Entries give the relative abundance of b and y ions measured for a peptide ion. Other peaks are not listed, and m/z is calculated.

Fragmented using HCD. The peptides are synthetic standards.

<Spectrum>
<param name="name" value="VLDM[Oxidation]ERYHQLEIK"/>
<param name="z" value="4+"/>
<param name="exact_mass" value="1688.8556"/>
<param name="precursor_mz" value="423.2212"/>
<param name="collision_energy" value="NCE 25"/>
<peak_mz>147.113 213.160 260.197 384.224 454.899 493.242 502.324 530.936 608.328 630.382 681.845 739.359</peak_mz>
<int>6.0 5.0 16.0 1.0 8.0 66.0 3.0 100.0 2.0 4.0 5.0 13.0</int>
<annotation>"y_1" "b_2" "y_2" "y_6^2" "y_10^3" "y_11^3" "y_4" "y_12^3" "y_9^2" "y_5" "y_10^2" "y_11^2"</annotation>
</Spectrum>

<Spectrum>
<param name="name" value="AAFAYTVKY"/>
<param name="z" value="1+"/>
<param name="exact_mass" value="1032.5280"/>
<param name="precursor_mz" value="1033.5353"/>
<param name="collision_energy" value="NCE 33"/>
<peak_mz>143.081 290.150 310.176 361.187 409.245 510.292 524.250 625.298 673.356 724.366 744.393 852.461 891.461</peak_mz>
<int>3.0 100.0 63.0 88.0 17.0 25.0 26.0 31.0 18.0 8.0 7.0 2.0 4.0</int>
<annotation>"b_2" "b_3" "y_2" "b_4" "y_3" "y_4" "b_5" "b_6" "y_5" "b_7" "y_6" "b_8" "y_7"</annotation>
</Spectrum>

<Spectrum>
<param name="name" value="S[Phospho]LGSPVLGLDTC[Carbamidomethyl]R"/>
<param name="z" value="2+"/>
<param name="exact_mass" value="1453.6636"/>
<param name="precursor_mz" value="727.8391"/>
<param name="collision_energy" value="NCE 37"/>
<peak_mz>175.119 281.090 335.150 338.111 436.197 515.771 551.224 664.308 721.330 834.414 933.482 1030.535 1117.567 1174.589</peak_mz>
<int>13.0 12.0 5.0 3.0 42.0 8.0 15.0 10.0 93.0 94.0 22.0 100.0 23.0 14.0</int>
<annotation>"y_1" "b_2" "y_2" "b_3" "y_3" "y_9^2" "y_4" "y_5" "y_6" "y_7" "y_8" "y_9" "y_10" "y_11"</annotation>
</Spectrum>

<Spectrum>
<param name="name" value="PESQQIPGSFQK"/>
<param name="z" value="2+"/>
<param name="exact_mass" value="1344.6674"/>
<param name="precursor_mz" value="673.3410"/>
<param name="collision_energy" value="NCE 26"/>
<peak_mz>147.113 227.103 275.171 314.135 422.240 442.193 566.293 570.252 663.346 683.336 776.430 904.489 1032.547 1119.579 1248.622</peak_mz>
<int>4.5 15.9 2.3 6.8 2.3 6.8 4.5 18.2 100.0 40.9 13.6 9.1 4.5 22.7 4.5</int>
<annotation>"y_1" "b_2" "y_2" "b_3" "y_3" "b_4" "y_5" "b_5" "y_6" "b_6" "y_7" "y_8" "y_9" "y_10" "y_11"</annotation>
</Spectrum>